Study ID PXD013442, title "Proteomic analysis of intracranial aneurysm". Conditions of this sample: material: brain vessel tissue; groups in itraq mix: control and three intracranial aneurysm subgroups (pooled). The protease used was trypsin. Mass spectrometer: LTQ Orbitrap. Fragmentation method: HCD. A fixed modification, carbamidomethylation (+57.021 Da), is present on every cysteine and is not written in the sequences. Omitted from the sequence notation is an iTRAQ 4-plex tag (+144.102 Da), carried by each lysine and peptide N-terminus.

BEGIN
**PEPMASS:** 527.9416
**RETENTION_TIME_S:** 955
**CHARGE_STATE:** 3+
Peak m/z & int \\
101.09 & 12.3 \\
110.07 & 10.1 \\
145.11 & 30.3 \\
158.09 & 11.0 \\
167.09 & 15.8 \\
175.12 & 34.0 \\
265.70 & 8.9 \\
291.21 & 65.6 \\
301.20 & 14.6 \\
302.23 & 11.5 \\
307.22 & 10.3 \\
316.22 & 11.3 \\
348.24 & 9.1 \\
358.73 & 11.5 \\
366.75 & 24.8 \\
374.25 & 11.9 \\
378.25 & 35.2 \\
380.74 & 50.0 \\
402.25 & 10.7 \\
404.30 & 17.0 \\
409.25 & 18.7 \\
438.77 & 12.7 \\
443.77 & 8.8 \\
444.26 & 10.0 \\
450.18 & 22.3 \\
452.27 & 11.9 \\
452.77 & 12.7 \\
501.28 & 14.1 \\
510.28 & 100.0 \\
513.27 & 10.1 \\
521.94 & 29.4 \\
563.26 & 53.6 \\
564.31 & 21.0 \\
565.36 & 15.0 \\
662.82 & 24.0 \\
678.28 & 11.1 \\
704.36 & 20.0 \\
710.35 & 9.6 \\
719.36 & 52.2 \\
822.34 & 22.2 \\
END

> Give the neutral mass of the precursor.
1580.803 Da, obtained as 3 × (m/z − 1.00728).

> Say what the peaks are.
175.12 -> y1 +R | 450.18 -> y3 +CD | 563.26 -> y4 +L | 678.28 -> y5 +D | 822.34 -> y7 +GS | 662.82 -> y10^2 +KTE | 265.70 -> b2^2 +LK | 316.22 -> b3^2 +T | 380.74 -> b4^2 +E | 409.25 -> b5^2 +G | 452.77 -> b6^2 +S | 510.28 -> b7^2 +D | 704.36 -> b10^2 +LCD | 158.09 -> y1-NH3 | 307.22 -> b3-H2O^2 | 443.77 -> b6-H2O^2 | 444.26 -> b6-NH3^2 | 501.28 -> b7-H2O^2 | 521.94 -> precursor-H2O^3 | 374.25 -> int KT | 145.11 -> intact tag

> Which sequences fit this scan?
LKTEGSDLCDR
Conf.: 0.99